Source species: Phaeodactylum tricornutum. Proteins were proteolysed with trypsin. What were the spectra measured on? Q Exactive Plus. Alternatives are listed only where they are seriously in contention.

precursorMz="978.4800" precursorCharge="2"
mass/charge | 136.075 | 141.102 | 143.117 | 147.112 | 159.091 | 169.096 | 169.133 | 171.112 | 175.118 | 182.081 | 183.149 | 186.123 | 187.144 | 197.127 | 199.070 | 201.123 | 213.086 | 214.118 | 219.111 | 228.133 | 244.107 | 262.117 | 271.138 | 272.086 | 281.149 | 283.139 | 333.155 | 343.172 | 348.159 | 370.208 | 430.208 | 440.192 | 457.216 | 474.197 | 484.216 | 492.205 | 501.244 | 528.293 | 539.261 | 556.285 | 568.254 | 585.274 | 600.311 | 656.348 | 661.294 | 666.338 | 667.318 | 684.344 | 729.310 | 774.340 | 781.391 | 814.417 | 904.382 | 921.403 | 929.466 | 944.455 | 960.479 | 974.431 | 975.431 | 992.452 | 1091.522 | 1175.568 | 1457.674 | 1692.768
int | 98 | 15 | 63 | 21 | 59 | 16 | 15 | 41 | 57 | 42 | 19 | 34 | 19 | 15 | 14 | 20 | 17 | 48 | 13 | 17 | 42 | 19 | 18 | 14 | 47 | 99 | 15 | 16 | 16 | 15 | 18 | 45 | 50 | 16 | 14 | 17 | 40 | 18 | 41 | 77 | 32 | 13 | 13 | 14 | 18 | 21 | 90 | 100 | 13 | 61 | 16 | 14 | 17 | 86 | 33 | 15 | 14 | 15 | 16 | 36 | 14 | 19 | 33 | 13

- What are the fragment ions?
  182.08 [y1]; 281.15 [y2]; 244.11 [b2]; 343.17 [b3]; 457.22 [b4]; 556.29 [b5]; 684.34 [b6]; 781.39 [b7]; 944.46 [b8]; 1457.67 [b14]; 440.19 [b4-NH3]; 539.26 [b5-NH3]; 666.34 [b6-H2O]; 667.32 [b6-NH3]; 528.29 [a5]; 656.35 [a6]; 141.10 [internal PA-CO]; 143.12 [internal AV-CO]; 169.10 [internal PA]; 171.11 [internal AV]; 186.12 [internal VN-CO]; 214.12 [internal VN]; 219.11 [internal FA]; 228.13 [internal VQ]; 262.12 [internal NF]; 271.14 [internal GVN]; 283.14 [internal PAN]; 333.16 [internal ANF]; 370.21 [internal GVNV]; 430.21 [internal PANF]; 492.21 [internal PYSGS]; 501.24 [internal PANFA]; 600.31 [internal PANFAV]; 136.08 [imm Y]; 159.09 [imm W]

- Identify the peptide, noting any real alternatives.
  WGVNVQPYSGSPANFAVY
Confidence: 90%

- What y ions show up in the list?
  y1 and y2.

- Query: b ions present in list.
  b2, b3, b4, b5, b6, b7, b8 and b14.